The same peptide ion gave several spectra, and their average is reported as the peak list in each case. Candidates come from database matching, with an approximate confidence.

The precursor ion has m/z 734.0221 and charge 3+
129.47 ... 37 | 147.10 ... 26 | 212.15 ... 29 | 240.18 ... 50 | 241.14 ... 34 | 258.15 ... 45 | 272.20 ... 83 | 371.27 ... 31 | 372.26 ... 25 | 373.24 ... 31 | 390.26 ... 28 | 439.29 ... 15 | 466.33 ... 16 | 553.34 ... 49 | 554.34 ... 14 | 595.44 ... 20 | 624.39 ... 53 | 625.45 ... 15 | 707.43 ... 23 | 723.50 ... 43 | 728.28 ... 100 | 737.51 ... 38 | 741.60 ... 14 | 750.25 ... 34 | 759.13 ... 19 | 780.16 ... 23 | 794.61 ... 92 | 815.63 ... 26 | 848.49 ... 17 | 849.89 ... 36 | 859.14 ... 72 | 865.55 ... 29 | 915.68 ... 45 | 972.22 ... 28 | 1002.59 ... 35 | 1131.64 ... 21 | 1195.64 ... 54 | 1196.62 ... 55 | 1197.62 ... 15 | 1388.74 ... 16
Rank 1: QELLEAQEQEHQLAYQDK (0.99)
PTMs: none; Explained intensity: 68%
Interpreted peaks:
728.28  prec-H2O 3+
794.61  y13 2+
859.14  y14 2+
624.39  y5
240.18  b2-H2O
553.34  y4
258.15  b2
915.68  y15 2+
723.50  b12-H2O 2+
737.51  y6
1002.59  y8
371.27  b3
373.24  y3-NH3
865.55  y7
972.22  y16 2+
390.26  y3
147.10  y1
815.63  b14-H2O 2+
780.16  b13-H2O 2+
1131.64  y9
595.44  b5-H2O
759.13  y12 2+
848.49  y7-NH3
1388.74  y11
466.33  b4-H2O
625.45  y5 M+1
554.34  y4 M+1

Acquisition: Species of origin: Zea mays. Which fragmentation method? HCD. Fragment tolerance: 0.5 m/z.